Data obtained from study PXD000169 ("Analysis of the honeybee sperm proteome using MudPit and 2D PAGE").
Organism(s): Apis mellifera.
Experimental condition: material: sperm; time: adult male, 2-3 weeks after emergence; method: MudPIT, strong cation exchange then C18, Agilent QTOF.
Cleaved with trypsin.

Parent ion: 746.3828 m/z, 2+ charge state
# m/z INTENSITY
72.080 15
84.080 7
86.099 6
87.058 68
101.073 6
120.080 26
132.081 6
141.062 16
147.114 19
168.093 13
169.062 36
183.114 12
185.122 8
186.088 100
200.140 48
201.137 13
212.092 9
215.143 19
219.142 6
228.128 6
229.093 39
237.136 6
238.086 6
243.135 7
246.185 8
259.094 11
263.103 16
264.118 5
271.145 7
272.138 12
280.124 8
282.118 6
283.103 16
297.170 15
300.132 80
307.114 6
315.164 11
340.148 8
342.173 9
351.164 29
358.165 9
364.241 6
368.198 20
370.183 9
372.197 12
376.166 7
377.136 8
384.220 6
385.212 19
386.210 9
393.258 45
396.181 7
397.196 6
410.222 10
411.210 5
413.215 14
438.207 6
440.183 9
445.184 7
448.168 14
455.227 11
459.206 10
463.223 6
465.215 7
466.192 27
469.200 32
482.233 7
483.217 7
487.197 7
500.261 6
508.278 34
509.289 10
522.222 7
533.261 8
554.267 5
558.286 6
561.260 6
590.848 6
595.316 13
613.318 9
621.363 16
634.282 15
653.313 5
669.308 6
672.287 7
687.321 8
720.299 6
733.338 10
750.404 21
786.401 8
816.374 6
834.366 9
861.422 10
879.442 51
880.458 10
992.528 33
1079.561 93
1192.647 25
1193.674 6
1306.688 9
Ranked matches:
1. ANNLSIEELDFVK | 0.99
Molecular formula: C66H106N16O23; Monoisotopic mass: 1490.7617 Da; Precursor mass error: -7.1 ppm; Explained intensity: 61%; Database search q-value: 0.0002; Measured neutral mass: 1490.751 Da; Peptide ends: one end was not made by the enzyme; Order not shown by the fragments: A1-N2
Assigned peaks: 147.114 y1, 246.185 y2, 393.258 y3, 508.278 y4, 621.363 y5, 750.404 y6, 879.442 y7, 992.528 y8, 1079.561 y9, 1192.647 y10, 1306.688 y11, 186.088 b2, 300.132 b3, 413.215 b4, 861.422 y7-H2O, 169.062 b2-NH3, 282.118 b3-H2O, 283.103 b3-NH3, 396.181 b4-NH3, 482.233 b5-H2O, 483.217 b5-NH3, 595.316 b6-H2O, 272.138 a3, 215.143 internal-IE-CO, 229.093 internal-NN, 243.135 internal-IE, 259.094 internal-EE, 263.103 internal-DF, 315.164 internal-NLS, 340.148 internal-ELD-H2O, 342.173 internal-NNL, 358.165 internal-ELD, 459.206 internal-SIEE, 487.197 internal-EELD, 72.080 imm. V, 84.080 imm. K-NH3, 86.099 imm. L/I, 87.058 imm. N, 120.080 imm. F, 509.289 y4+i, 880.458 y7+i